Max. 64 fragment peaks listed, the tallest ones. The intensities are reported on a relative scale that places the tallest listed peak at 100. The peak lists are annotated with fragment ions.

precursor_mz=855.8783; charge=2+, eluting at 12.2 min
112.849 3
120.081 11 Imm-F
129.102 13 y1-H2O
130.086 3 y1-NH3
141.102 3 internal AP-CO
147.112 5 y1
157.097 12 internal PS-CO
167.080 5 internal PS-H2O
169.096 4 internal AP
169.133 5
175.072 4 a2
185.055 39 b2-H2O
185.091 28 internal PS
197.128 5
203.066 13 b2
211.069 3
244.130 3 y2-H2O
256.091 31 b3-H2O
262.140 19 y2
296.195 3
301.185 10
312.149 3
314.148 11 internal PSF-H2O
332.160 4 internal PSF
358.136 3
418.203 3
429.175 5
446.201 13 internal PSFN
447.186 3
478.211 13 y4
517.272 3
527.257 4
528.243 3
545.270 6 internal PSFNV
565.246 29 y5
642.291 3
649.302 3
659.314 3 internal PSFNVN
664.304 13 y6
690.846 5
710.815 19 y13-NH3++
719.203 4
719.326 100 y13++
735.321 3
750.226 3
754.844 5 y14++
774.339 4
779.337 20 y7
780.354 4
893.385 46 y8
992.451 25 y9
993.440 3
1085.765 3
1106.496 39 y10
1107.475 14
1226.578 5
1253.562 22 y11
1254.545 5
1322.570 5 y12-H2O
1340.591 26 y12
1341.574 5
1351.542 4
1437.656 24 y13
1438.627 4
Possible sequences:
1. DSAPSFNVNDVSSEDK, probability 0.99
Calculated mass: 1709.7380 Da
Precursor mass error: +2.3 ppm
Intensity explained: 83%
Source protein: RING finger protein 17 (snd1, Q54WH0)
Residues the ladder does not order: D1-S2, S13-E14

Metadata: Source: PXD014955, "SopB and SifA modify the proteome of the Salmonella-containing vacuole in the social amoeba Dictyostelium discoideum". Species listed for the study: Dictyostelium discoideum and Salmonella enterica subsp. enterica serovar Typhimurium str. 14028S. Experimental condition: fraction: gel slice 3. Digestion protease: trypsin. The fragmentation method was HCD, and the measurements were made on Q Exactive.